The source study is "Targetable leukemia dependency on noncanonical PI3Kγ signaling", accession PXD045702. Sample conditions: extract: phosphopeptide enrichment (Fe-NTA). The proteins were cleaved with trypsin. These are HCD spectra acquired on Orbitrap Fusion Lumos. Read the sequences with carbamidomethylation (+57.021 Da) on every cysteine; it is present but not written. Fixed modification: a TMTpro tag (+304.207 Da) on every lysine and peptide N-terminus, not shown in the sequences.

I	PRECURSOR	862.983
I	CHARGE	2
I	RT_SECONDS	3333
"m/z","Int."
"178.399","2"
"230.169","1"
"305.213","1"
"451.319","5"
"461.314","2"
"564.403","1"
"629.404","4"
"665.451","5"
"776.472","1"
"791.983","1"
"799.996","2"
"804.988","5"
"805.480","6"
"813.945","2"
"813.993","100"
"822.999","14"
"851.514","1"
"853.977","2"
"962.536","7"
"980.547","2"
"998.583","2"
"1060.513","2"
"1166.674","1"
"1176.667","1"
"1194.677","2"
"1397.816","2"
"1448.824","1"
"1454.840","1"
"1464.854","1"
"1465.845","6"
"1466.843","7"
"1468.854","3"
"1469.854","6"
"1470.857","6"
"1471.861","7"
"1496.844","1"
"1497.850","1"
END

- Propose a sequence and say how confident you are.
  RVS[Phospho]FADTIK
Estimated confidence: almost certain, 99%

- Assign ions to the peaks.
  305.213 [tag ion], 451.319 [y1], 461.314 [b1], 564.403 [y2], 629.404 [b3-H3PO4], 665.451 [y3], 776.472 [b4-H3PO4], 813.993 [precursor-H3PO4++], 851.514 [y5], 853.977 [precursor-H2O++], 962.536 [b6-H3PO4], 998.583 [y6], 1060.513 [b6], 1166.674 [y8-H3PO4], 1176.667 [b8-H3PO4]

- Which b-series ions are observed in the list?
  b1 and b6.